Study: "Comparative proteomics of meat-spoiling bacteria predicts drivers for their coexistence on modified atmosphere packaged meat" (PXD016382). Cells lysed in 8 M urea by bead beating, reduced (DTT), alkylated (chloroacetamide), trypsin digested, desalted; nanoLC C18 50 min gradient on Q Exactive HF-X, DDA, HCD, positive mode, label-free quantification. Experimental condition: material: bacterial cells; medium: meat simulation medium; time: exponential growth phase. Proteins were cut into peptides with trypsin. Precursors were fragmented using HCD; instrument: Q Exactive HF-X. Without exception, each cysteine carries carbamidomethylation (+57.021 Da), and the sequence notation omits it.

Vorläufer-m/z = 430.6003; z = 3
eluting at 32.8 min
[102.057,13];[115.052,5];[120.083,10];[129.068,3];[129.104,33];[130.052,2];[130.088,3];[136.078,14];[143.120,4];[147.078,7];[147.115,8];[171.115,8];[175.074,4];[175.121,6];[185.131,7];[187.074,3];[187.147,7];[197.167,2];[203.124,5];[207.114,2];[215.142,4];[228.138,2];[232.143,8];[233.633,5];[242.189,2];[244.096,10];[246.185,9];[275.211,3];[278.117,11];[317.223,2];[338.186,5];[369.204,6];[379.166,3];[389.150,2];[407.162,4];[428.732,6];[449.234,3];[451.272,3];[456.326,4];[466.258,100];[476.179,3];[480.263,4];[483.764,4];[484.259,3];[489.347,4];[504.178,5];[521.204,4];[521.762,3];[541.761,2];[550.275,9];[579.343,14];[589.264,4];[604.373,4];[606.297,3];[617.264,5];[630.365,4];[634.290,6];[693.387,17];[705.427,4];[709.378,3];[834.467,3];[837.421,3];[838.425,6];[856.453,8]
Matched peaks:
ion	m/z
y(1)-H2O	129.104
immonium E	102.057
y(1)	147.115
y(5)	604.373
y(4)	489.347
b(4)	456.326
y(6)	705.427
y(2)	275.211
y(1)-NH3	130.088
y(7)	834.467
b(2)	242.189
Rank 1: KITLETDTLKK
Confidence in the match: 90%
Close rivals: nothing close
Modifications: none; Calculated mass: 1288.7602 Da; Mass error: +14.6 ppm; Bonds covered: 7 of 10; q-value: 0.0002; From protein: DivIVA domain-containing protein (RAK27_15950, A0AAW9JTH2); Species: Carnobacterium maltaromaticum